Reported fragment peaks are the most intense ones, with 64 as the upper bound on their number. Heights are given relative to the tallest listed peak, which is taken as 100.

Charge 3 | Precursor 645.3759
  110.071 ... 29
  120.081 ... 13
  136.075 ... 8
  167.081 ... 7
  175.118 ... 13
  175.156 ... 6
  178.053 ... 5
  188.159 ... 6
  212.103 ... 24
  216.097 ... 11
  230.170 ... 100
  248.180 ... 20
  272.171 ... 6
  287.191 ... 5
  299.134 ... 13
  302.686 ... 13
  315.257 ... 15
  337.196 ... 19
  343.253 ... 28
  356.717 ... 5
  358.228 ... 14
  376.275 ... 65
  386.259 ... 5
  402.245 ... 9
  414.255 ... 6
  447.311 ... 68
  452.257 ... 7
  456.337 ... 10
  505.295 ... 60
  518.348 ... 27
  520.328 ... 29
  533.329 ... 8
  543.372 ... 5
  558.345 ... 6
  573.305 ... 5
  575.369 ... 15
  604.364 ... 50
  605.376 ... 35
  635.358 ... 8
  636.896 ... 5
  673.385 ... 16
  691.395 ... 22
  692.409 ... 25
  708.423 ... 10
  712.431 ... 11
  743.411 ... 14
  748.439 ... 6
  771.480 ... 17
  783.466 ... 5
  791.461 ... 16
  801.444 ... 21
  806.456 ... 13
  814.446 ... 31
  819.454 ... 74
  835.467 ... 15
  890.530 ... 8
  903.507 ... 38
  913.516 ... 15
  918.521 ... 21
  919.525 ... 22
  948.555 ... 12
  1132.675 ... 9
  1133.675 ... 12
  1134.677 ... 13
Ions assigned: {"y(1)+ +K[+229.1629]": 376.275, "y(2)+ +A": 447.311, "y(3)+ +A": 518.348, "y(4)+ +S": 605.376, "y(5)+ +S": 692.409, "y(6)+ +N": 806.456, "y(7)+ +P": 903.507, "y(7)++": 452.257, "b(1)+ +[+229.1629]-G": 287.191, "b(2)+ +A": 358.228, "b(3)+ +F": 505.295, "b(4)+ +V": 604.364, "b(5)+ +S": 691.395, "b(6)+ +Q": 819.454, "b(7)+ +V": 918.521, "b(5)-H2O+": 673.385, "b(6)-H2O+": 801.444, "a(6)+": 791.461, "a(7)+": 890.530, "int PN": 212.103, "int SQ": 216.097, "int PNS": 299.134, "imm F": 120.081, "intact tag": 230.170, "b(7)+ isotope": 919.525}
Interpretation: [+229.1629]-GAFVSQVLPNSSAAK[+229.1629]
How sure: confident, 99%
Modified residues: a TMT 6/10/11-plex tag on the N-terminus and a TMT 6/10/11-plex tag on K15 | Theoretical neutral mass: 1933.1039 Da | Mass error: +1.0 ppm | Intensity explained: 63% | Observed mass: 1933.106 Da | Order not fixed by the main ion series: none

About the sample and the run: The protein sample was treated with trypsin for digestion.